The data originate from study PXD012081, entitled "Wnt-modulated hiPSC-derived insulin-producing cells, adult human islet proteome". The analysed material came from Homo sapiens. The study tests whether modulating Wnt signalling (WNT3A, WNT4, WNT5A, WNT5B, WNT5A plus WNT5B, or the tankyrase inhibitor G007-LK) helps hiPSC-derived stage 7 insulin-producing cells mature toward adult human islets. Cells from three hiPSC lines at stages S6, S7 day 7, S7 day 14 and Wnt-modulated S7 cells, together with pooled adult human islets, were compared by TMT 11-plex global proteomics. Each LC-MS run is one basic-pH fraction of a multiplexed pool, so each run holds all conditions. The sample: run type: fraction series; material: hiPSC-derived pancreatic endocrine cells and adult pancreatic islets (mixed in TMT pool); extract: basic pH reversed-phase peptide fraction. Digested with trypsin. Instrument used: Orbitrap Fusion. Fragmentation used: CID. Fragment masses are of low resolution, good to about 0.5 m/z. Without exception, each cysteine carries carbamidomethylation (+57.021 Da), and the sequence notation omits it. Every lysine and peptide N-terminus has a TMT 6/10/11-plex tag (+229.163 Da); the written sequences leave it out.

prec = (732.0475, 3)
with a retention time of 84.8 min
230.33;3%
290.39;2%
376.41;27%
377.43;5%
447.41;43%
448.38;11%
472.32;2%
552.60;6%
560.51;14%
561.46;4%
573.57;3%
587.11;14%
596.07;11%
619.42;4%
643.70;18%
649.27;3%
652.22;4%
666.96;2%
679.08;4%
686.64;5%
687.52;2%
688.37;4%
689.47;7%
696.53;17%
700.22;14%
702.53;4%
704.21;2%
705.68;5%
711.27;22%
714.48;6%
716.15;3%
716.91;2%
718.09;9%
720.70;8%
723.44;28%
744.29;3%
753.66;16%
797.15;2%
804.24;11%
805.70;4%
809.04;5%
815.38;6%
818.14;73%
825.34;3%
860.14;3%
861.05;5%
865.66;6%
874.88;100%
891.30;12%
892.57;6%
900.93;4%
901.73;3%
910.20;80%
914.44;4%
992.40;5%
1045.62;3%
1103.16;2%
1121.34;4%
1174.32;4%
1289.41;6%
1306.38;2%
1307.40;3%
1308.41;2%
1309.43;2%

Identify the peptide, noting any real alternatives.
HLEESYDSLSDELAK, probability 99%

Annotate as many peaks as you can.
- y1, 376.41
- y1+i, 377.43
- y2, 447.41
- y2+i, 448.38
- b7(2+), 552.60
- y3, 560.51
- y3+i, 561.46
- b8-H2O(2+), 587.11
- b8(2+), 596.07
- b9-H2O(2+), 643.70
- y4, 689.47
- b11(2+), 753.66
- y5, 804.24
- b12(2+), 818.14
- b5, 825.34
- b13(2+), 874.88
- y6, 891.30
- b14(2+), 910.20
- y14(2+), 914.44

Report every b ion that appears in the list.
b5, b7, b8, b11, b12, b13 and b14.